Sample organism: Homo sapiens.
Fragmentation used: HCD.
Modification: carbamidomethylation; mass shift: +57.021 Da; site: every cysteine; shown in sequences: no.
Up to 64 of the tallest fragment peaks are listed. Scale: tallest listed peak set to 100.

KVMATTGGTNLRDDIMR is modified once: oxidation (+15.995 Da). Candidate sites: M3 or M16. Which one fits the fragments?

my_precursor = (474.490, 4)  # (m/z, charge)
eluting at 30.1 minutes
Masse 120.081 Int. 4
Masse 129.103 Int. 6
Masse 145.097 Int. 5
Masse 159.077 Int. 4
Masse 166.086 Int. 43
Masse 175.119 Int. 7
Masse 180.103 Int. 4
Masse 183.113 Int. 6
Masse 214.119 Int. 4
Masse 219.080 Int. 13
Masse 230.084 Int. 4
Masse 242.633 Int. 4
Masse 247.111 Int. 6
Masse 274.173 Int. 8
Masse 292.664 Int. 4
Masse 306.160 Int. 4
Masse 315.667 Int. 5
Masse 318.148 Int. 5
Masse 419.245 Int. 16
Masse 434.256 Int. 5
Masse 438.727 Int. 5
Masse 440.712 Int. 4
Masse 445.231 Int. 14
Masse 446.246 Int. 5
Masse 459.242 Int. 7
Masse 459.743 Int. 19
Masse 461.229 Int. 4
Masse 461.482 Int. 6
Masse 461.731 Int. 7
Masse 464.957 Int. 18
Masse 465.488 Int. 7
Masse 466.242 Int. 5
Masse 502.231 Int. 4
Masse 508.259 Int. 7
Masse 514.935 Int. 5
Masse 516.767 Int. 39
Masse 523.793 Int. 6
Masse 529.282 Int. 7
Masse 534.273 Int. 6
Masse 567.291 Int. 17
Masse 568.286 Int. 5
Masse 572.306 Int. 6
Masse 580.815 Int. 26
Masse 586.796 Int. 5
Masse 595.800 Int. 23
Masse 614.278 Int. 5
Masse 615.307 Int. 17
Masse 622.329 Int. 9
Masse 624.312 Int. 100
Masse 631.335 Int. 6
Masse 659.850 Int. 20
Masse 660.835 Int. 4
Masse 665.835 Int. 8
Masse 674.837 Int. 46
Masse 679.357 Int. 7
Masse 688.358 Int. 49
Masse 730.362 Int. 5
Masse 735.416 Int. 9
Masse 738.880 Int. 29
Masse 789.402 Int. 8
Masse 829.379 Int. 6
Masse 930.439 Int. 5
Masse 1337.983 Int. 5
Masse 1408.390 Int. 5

The modification is placed on M3, which gives KVM[+15.9949]ATTGGTNLRDDIMR. The observation of y(8) 2+ at 516.767, y(11) 2+ at 624.312 and y(12) 2+ at 674.837 is consistent with M3 and inconsistent with M16.

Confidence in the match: probable
Peak assignments: 159.077 internal-TG, 175.119 y(1), 219.080 internal-M[+15.9949]A, 247.111 internal-VM[+15.9949], 306.160 y(2), 315.667 b(6)-H2O 2+, 318.148 internal-VM[+15.9949]A, 419.245 y(3), 446.246 b(4), 459.743 y(7) 2+, 508.259 y(8)-NH3 2+, 516.767 y(8) 2+, 529.282 b(5)-H2O, 534.273 y(4), 567.291 y(9) 2+, 586.796 y(10)-H2O 2+, 595.800 y(10) 2+, 615.307 y(11)-H2O 2+, 624.312 y(11) 2+, 665.835 y(12)-H2O 2+, 674.837 y(12) 2+